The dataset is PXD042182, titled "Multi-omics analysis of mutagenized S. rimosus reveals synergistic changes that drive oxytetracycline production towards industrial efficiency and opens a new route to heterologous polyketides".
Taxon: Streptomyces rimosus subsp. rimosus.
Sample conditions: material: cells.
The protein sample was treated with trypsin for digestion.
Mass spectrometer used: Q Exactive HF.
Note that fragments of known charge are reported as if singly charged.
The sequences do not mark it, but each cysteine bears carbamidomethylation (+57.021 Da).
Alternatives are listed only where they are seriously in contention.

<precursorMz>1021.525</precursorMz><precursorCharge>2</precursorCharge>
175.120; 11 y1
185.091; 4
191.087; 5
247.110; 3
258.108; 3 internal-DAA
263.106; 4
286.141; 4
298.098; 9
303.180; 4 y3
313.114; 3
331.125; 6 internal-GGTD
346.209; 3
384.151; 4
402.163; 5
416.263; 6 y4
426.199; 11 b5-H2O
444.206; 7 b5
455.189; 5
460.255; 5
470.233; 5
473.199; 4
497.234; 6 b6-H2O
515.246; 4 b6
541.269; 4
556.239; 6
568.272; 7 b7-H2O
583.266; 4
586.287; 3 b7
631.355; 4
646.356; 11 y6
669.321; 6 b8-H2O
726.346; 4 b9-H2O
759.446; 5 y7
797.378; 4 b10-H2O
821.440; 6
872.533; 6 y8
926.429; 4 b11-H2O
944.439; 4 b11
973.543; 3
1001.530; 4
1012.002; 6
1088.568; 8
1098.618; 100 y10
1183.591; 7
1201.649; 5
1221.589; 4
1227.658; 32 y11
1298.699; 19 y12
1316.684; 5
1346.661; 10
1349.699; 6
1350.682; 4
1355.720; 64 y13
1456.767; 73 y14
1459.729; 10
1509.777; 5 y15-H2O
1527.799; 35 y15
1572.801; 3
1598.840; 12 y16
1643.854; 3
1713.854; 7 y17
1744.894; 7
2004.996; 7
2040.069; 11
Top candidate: LGGTDAATGAEPELITELGAR - 0.99
Modifications: none
Elemental formula: C86H144N24O33
Theoretical neutral mass: 2041.0328 Da
Share of listed intensity explained: 70%
Bond coverage: 14 of 20
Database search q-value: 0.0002
Protein: Tyrocidine synthase 3 (tycC3, A0ABY3YY77)
Residues: 776-796
Protein's organism: Streptomyces rimosus
Order not shown by the fragments: L1-T4, P12-E13, T16-E17, G19-A20